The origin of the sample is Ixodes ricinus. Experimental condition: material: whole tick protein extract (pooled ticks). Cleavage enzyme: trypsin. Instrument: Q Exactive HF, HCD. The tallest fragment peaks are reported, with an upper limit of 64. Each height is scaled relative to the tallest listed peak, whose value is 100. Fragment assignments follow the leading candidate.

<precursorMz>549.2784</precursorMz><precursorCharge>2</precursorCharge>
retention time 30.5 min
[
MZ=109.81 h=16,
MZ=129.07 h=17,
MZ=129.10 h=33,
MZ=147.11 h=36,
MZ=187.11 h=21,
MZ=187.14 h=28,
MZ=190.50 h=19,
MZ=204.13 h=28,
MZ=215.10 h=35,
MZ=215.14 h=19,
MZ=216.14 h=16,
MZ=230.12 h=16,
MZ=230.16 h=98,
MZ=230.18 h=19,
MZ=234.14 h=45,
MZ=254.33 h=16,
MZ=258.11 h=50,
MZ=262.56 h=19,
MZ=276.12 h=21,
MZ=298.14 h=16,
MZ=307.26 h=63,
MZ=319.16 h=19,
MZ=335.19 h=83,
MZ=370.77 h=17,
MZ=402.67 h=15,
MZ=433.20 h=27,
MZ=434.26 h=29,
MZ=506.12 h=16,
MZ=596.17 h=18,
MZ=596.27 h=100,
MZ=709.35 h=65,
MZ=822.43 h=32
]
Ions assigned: 147.11 (y1) | 204.13 (y2) | 319.16 (y3) | 433.20 (y4) | 596.27 (y5) | 709.35 (y6) | 822.43 (y7) | 276.12 (b3) | 129.10 (y1-18) | 187.11 (y2-17) | 258.11 (b3-18)
Rank 1: SSTLLYNDGK (confidence 0.50) / SSTLIYNDGK (confidence 0.50)